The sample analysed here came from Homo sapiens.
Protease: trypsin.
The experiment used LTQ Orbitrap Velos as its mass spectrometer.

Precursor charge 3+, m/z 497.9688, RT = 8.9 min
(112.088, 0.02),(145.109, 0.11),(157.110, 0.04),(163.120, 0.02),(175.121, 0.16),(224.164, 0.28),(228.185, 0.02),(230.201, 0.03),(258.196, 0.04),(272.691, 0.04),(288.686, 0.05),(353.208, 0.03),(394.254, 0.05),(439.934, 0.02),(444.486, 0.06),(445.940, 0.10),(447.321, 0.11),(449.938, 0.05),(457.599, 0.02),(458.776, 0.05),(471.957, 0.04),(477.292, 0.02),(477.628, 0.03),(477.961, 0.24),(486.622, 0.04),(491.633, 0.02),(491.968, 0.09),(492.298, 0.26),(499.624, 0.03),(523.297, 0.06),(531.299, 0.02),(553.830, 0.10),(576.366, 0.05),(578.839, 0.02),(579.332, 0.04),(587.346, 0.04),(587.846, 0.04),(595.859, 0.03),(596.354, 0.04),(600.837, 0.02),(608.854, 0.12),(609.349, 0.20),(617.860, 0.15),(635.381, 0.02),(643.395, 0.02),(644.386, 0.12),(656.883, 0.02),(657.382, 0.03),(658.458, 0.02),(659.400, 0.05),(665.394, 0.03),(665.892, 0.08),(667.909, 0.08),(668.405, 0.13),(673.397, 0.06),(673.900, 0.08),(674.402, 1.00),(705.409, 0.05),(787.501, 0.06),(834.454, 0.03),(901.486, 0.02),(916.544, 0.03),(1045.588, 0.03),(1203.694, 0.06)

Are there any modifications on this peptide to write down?
Yes (an iTRAQ 4-plex tag on the N-terminus, an iTRAQ 4-plex tag on K3 and an iTRAQ 4-plex tag on K7).

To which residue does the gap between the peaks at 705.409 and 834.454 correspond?
The spacing comes out at 129.045. That corresponds to glutamate (E), residue mass 129.043.

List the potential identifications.
1. (itraq4)-LQK(itraq4)EEEK(itraq4)R	high, 99%

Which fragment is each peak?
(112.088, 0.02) imm(R-NH3),(145.109, 0.11) intact tag,(157.110, 0.04) y1-H2O,(163.120, 0.02) unassigned,(175.121, 0.16) y1,(224.164, 0.28) y2^2+,(228.185, 0.02) unassigned,(230.201, 0.03) a1,(258.196, 0.04) b1,(272.691, 0.04) unassigned,(288.686, 0.05) y3^2+,(353.208, 0.03) y4^2+,(394.254, 0.05) b4^2+,(439.934, 0.02) unassigned,(444.486, 0.06) unassigned,(445.940, 0.10) unassigned,(447.321, 0.11) y2,(449.938, 0.05) unassigned,(457.599, 0.02) unassigned,(458.776, 0.05) b5^2+,(471.957, 0.04) unassigned,(477.292, 0.02) unassigned,(477.628, 0.03) unassigned,(477.961, 0.24) unassigned,(486.622, 0.04) unassigned,(491.633, 0.02) unassigned,(491.968, 0.09) parent-H2O^3+,(492.298, 0.26) parent-NH3^3+,(499.624, 0.03) unassigned,(523.297, 0.06) b6^2+,(531.299, 0.02) internal K(itraq4)EE,(553.830, 0.10) y6^2+,(576.366, 0.05) y3,(578.839, 0.02) unassigned,(579.332, 0.04) unassigned,(587.346, 0.04) unassigned,(587.846, 0.04) unassigned,(595.859, 0.03) unassigned,(596.354, 0.04) unassigned,(600.837, 0.02) unassigned,(608.854, 0.12) y7-H2O^2+,(609.349, 0.20) y7-NH3^2+,(617.860, 0.15) y7^2+,(635.381, 0.02) unassigned,(643.395, 0.02) unassigned,(644.386, 0.12) unassigned,(656.883, 0.02) unassigned,(657.382, 0.03) unassigned,(658.458, 0.02) b3,(659.400, 0.05) b7^2+,(665.394, 0.03) unassigned,(665.892, 0.08) unassigned,(667.909, 0.08) unassigned,(668.405, 0.13) unassigned,(673.397, 0.06) unassigned,(673.900, 0.08) unassigned,(674.402, 1.00) unassigned,(705.409, 0.05) y4,(787.501, 0.06) b4,(834.454, 0.03) y5,(901.486, 0.02) unassigned,(916.544, 0.03) b5,(1045.588, 0.03) b6,(1203.694, 0.06) unassigned

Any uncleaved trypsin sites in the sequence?
Yes, 2: after K3 and K7.